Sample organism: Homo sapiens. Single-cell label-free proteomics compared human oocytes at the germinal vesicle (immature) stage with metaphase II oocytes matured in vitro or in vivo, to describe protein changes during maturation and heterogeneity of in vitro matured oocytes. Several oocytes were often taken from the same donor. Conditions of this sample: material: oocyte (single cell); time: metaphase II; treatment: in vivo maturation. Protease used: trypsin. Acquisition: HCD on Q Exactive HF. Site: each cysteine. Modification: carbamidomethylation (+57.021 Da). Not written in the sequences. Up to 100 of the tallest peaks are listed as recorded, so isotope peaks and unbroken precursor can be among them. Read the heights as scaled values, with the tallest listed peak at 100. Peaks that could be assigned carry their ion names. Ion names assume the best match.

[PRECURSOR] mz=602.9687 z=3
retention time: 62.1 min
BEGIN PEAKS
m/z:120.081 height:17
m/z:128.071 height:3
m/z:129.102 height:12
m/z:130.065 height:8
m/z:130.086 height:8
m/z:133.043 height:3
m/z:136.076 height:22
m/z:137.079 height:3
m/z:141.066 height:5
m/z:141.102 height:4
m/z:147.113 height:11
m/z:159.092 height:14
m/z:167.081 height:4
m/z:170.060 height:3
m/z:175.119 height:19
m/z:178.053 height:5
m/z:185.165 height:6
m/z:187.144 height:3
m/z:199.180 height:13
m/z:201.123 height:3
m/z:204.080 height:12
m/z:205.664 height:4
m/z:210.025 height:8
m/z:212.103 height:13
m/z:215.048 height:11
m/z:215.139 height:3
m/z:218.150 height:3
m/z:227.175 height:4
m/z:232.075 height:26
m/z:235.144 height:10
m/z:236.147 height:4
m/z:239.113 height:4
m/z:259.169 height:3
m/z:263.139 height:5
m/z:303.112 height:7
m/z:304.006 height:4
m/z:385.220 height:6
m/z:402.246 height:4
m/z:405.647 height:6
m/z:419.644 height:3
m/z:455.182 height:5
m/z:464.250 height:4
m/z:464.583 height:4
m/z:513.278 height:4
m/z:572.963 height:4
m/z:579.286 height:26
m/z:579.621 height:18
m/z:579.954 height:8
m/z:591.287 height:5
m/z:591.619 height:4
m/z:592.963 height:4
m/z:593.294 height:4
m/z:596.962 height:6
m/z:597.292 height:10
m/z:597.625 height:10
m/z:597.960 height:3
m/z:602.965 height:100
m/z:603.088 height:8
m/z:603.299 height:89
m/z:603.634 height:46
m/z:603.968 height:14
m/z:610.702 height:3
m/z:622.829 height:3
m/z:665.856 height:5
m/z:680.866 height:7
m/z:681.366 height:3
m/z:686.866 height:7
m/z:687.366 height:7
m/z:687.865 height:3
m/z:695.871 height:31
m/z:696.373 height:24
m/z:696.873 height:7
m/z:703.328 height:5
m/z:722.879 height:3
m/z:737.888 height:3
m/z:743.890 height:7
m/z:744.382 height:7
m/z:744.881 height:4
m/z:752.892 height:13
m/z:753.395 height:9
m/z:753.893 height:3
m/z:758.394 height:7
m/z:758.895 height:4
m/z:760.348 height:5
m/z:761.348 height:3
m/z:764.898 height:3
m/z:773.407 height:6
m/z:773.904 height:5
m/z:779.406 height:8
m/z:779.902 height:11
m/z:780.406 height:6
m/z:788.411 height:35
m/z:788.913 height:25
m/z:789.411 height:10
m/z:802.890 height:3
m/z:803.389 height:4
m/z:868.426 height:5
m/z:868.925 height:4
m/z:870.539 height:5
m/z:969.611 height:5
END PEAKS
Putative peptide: no reliable match